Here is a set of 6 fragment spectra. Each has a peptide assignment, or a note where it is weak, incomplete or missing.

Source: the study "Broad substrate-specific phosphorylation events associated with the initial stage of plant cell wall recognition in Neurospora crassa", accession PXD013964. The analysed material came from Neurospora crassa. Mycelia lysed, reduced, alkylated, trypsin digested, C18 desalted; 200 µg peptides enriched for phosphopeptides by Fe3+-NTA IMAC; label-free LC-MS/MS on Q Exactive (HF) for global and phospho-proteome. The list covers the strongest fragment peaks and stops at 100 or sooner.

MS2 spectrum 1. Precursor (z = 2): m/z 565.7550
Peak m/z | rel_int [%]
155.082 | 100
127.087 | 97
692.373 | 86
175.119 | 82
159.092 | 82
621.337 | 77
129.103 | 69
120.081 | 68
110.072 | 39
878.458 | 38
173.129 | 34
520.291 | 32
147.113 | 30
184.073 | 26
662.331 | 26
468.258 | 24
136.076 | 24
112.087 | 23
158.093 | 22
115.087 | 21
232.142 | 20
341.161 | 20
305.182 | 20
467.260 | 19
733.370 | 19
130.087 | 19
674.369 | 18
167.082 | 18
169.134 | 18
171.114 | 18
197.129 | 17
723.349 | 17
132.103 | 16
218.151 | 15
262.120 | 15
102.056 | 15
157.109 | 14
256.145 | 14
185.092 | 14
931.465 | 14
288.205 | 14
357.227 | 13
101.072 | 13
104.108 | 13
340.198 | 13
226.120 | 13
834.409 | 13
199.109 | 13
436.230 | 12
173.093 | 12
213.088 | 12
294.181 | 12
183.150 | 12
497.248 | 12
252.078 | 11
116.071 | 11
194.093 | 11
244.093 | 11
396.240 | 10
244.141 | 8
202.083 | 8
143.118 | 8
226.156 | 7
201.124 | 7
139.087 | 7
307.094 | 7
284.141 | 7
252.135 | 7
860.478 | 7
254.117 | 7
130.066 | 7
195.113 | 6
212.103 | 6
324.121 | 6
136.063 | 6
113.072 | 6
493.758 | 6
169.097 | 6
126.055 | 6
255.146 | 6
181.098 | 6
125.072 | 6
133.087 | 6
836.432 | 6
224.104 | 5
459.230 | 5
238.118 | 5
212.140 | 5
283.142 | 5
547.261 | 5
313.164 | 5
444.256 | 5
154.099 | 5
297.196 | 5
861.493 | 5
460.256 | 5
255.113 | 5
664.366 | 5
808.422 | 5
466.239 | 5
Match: GPWATYLS[Phospho]R, 0.98
Elemental formula: C49H72N13O16P
Precursor error: -0.3 ppm
Observed mass: 1129.495 Da
Fragment ions: 112.087 is immonium R-NH3 | 127.087 is a2 | 136.076 is immonium Y | 155.082 is b2 | 157.109 is y1-H2O | 158.093 is y1-NH3 | 159.092 is immonium W | 175.119 is y1 | 244.141 is y2-H3PO4 | 313.164 is a3 | 341.161 is b3 | 357.227 is y3-H3PO4 | 520.291 is y4-H3PO4 | 621.337 is y5-H3PO4 | 692.373 is y6-H3PO4 | 878.458 is y7-H3PO4

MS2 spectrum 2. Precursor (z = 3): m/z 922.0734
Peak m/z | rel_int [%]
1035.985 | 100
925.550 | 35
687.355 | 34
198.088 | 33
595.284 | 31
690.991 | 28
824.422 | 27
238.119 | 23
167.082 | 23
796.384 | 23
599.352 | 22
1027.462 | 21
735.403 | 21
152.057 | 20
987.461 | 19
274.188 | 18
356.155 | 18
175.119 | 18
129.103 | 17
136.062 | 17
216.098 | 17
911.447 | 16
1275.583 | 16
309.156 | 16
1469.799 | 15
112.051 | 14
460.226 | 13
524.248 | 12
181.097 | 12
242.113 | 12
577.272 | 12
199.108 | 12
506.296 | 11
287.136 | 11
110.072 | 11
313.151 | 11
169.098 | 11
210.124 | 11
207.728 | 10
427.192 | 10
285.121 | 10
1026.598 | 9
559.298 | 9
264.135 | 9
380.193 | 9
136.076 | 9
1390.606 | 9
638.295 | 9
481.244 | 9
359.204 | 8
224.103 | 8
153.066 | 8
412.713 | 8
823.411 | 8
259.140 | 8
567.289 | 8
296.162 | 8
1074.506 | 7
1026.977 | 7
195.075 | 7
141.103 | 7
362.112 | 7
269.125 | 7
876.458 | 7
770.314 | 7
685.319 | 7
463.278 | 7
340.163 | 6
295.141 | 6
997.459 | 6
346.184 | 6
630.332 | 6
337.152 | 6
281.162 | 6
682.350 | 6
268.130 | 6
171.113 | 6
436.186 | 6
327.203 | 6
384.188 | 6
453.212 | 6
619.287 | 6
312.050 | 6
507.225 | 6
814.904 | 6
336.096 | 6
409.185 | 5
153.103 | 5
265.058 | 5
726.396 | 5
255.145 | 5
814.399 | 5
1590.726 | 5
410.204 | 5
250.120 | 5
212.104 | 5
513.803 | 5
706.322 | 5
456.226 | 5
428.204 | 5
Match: no confident match
Observed mass: 2763.198 Da

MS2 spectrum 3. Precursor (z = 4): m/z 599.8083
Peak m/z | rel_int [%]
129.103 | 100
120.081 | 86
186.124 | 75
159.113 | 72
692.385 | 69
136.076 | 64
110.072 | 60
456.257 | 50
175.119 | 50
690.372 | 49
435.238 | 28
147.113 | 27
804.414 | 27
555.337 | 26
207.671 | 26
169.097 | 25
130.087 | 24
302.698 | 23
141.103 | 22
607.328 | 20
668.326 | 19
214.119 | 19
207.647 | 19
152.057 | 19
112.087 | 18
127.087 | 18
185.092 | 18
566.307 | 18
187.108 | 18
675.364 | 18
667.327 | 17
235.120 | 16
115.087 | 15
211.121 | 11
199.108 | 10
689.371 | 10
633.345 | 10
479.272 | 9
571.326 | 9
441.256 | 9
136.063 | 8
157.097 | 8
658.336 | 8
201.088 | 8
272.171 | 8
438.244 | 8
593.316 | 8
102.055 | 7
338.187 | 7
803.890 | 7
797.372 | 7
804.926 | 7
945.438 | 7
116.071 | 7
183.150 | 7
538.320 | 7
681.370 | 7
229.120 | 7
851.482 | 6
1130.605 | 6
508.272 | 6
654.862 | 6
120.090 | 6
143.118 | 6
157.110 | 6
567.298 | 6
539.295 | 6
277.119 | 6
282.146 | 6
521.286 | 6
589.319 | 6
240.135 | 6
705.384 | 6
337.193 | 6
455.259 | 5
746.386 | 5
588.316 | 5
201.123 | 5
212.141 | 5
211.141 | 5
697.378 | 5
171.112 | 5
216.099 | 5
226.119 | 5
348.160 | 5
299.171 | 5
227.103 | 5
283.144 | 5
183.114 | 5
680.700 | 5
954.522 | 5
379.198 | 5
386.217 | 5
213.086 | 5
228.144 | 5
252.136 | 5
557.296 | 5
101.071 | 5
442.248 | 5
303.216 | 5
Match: unidentified
Observed mass: 2395.204 Da

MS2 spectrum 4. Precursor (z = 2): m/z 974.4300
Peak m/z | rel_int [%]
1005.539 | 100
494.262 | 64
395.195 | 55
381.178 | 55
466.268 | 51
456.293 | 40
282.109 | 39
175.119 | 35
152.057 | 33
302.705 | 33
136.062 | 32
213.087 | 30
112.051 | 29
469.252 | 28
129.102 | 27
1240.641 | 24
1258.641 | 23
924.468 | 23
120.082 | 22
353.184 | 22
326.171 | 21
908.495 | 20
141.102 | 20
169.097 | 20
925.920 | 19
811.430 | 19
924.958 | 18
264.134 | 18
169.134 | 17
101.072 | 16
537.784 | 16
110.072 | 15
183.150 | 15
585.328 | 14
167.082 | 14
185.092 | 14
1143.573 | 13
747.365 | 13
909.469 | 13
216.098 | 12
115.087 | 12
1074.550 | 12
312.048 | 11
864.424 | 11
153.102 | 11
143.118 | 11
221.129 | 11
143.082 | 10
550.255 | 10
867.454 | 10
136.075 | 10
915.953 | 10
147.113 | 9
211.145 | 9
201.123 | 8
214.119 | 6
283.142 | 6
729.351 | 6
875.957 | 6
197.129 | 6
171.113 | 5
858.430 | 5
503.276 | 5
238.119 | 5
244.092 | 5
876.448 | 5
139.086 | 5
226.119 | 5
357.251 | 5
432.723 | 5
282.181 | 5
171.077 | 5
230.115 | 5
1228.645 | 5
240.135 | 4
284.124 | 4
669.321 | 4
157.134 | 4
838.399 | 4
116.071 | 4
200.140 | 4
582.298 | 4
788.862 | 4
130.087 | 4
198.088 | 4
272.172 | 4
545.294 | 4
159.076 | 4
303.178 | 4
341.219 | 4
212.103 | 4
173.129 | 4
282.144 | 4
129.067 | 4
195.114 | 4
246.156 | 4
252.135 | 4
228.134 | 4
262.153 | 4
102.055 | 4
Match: LPDS[Phospho]VPSS[Phospho]PPPEEPLAR, 0.98
Elemental formula: C79H128N20O33P2
Precursor error: +1.4 ppm
Observed mass: 1946.845 Da
Fragment ions: 102.055 is immonium E | 175.119 is y1 | 183.150 is a2 | 211.145 is b2 | 246.156 is y2 | 282.181 is int(PLA) | 326.171 is b3 | 395.195 is b4-H3PO4 | 456.293 is y4 | 494.262 is b5-H3PO4 | 503.276 is y9++ | 537.784 is y10-H3PO4++ | 550.255 is int(PPPEE) | 585.328 is y5 | 811.430 is y7 | 908.495 is y8 | 1005.539 is y9 | 1074.550 is y10-H3PO4 | 1258.641 is y12-H3PO4

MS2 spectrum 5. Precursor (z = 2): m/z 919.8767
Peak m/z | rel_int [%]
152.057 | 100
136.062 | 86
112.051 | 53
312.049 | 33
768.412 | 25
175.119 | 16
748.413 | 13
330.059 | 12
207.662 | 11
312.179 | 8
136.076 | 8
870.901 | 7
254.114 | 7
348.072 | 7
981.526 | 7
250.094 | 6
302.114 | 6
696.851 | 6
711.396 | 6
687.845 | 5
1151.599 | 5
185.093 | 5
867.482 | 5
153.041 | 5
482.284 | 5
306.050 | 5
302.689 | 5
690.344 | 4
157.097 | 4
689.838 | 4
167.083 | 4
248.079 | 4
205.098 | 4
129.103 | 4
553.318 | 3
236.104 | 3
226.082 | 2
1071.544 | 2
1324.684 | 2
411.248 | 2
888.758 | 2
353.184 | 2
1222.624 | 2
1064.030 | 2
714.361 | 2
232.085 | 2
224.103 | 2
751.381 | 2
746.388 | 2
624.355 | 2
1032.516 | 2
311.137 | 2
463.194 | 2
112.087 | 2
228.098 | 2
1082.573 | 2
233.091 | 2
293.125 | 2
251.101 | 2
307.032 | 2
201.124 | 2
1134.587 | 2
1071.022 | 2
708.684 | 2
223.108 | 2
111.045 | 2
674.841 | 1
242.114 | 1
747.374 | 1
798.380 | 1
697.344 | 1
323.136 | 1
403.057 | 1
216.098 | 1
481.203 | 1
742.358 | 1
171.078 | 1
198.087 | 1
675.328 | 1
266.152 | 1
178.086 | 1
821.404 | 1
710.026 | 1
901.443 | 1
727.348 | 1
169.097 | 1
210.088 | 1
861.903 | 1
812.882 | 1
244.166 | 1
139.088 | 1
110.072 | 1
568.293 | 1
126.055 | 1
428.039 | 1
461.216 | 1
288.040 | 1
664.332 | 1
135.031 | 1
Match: YSS[Phospho]TAS[Phospho]TNVGSAAAVHR, 0.45; else YS[Phospho]STAS[Phospho]TNVGSAAAVHR, 0.20; else YSST[Phospho]AS[Phospho]TNVGSAAAVHR, 0.20; else YSS[Phospho]T[Phospho]ASTNVGSAAAVHR, 0.05
Observed mass: 1837.739 Da
Fragment ions for the leading candidate: 110.072 is immonium H | 112.087 is immonium R-NH3 | 136.076 is immonium Y | 175.119 is y1 | 223.108 is a2 | 233.091 is b2-H2O | 251.101 is b2 | 312.179 is y2 | 411.248 is y3 | 482.284 is y4 | 553.318 is y5 | 624.355 is y6 | 711.396 is y7 | 751.381 is y8-NH3 | 768.412 is y8 | 867.482 is y9 | 870.901 is prec-H3PO4++ | 981.526 is y10 | 1082.573 is y11 | 1151.599 is y12-H3PO4 | 1222.624 is y13-H3PO4

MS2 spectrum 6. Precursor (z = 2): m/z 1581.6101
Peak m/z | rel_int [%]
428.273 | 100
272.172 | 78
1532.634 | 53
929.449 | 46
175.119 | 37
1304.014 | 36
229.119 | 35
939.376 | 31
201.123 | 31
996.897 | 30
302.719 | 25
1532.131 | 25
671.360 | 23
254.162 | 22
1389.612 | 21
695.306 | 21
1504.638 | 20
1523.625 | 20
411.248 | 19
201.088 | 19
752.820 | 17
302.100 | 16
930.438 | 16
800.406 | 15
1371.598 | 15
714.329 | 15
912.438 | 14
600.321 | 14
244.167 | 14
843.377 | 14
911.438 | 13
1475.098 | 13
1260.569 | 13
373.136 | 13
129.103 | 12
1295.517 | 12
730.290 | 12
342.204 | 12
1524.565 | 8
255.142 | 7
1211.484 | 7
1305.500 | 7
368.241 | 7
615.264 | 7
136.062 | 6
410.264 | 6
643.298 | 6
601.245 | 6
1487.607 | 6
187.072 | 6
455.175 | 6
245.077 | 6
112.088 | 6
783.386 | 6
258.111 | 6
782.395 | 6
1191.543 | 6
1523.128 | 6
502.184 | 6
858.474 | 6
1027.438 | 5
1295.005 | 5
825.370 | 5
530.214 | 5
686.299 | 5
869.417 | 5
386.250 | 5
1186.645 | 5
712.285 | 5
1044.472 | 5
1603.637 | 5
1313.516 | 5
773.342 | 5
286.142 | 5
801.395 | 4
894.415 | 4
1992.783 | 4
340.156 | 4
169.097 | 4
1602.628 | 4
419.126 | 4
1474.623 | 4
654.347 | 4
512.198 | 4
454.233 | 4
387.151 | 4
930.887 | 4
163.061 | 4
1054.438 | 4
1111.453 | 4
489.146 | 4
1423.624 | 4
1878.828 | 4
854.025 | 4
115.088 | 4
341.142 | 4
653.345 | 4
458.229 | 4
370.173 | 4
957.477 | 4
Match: DLIDGEAELDDEEDDES[Phospho]FDEEAGDRPR with an M+1 precursor, 0.99
Elemental formula: C124H186N33O62P
Observed mass: 3161.206 Da (M+1 peak)
Fragment ions: 112.088 is immonium R-NH3 | 175.119 is y1 | 187.072 is int(GE) | 201.088 is int(EA) | 201.123 is a2 | 229.119 is b2 | 245.077 is int(DE) | 254.162 is y2-H2O | 255.142 is y2-NH3 | 258.111 is int(GEA) | 272.172 is y2 | 286.142 is int(IDG) | 302.100 is int(DGE) | 342.204 is b3 | 373.136 is int(DGEA) | 387.151 is int(GEAE) | 410.264 is y3-H2O | 411.248 is y3-NH3 | 428.273 is y3 | 489.146 is int(DDEE) | 600.321 is y5 | 643.298 is b6 | 653.345 is y6-H2O | 654.347 is y6-H2O isotope | 671.360 is y6 | 714.329 is b7 | 752.820 is y13-H3PO4++ | 782.395 is y7-H2O | 783.386 is y7-NH3 | 800.406 is y7 | 825.370 is b8-H2O | 843.377 is b8 | 911.438 is y8-H2O | 912.438 is y8-H2O isotope | 929.449 is y8 | 930.438 is y8 isotope | 939.376 is y16-H3PO4++ | 996.897 is y17-H3PO4++ | 1027.438 is y9-NH3 | 1044.472 is y9 | 1191.543 is y10 | 1260.569 is y11-H3PO4 | 1304.014 is y23-H3PO4++ | 1389.612 is y12-H3PO4 | 1474.623 is y26-H3PO4++ | 1487.607 is y12 | 1504.638 is y13-H3PO4 | 1523.625 is y26++ | 1532.131 is prec-H3PO4++ | 1532.634 is prec-H3PO4++ isotope | 1602.628 is y13 | 1603.637 is y13 isotope | 1992.783 is y17-H3PO4